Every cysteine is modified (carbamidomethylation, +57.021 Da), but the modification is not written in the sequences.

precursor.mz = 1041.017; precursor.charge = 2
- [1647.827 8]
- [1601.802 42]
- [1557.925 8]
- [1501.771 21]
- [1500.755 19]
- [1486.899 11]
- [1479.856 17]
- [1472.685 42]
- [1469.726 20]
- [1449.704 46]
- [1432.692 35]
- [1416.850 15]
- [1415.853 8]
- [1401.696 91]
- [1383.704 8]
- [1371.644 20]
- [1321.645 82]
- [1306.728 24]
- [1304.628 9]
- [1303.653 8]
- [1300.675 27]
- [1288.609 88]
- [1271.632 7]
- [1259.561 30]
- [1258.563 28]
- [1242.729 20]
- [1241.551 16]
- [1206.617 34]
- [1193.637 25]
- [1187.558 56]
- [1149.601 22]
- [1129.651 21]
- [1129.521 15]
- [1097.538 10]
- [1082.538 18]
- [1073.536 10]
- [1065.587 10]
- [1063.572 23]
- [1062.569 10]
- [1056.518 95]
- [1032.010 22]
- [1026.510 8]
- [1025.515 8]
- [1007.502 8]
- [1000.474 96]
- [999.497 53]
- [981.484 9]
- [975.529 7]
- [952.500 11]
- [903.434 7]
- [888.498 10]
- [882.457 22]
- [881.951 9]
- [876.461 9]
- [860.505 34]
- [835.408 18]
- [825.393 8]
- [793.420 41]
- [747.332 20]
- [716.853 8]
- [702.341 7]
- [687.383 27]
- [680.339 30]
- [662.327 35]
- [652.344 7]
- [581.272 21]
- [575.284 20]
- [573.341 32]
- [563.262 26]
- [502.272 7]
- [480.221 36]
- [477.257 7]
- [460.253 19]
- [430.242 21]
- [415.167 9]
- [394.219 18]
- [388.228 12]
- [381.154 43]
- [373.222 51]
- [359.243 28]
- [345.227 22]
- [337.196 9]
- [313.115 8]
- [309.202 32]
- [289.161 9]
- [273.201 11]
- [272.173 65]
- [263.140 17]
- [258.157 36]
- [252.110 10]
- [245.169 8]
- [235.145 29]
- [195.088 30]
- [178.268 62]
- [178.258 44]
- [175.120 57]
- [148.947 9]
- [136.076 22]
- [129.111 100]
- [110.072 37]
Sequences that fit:
- HGGEVTVLTMGPPMAEDALR	secure
Modified residues: none | Chemical formula: C88H145N25O29S2 | Cleavages seen: 12 of 19 | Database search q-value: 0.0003 | Source protein: Protein FixA (RHE_PD00224, Q8KIN8) | Position in protein: 52-71 | Observed mass: 2080.019 Da
Fragment assignments:
- 175.120: y1
- 359.243: y3
- 999.497: y9
- 1056.518: y10
- 1187.558: y11
- 1288.609: y12
- 1401.696: y13
- 1500.755: y14
- 1601.802: y15
- 195.088: b2
- 252.110: b3
- 381.154: b4
- 480.221: b5
- 581.272: b6
- 680.339: b7
- 793.420: b8
- 1025.515: b10
- 1082.538: b11
- 981.484: y9-H2O
- 563.262: b6-H2O
- 662.327: b7-H2O
- 876.461: b9-H2O
- 1007.502: b10-H2O
- 652.344: a7
- 1032.010: p-H2O++
- 110.072: immonium H
- 1026.510: b10 M+1
- 1501.771: y14 M+1

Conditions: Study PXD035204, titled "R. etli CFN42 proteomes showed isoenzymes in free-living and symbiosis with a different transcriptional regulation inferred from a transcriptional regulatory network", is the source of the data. Taxon: Rhizobium etli CFN 42. Digest: trypsin. Spectra were acquired by HCD fragmentation; the instrument was LTQ.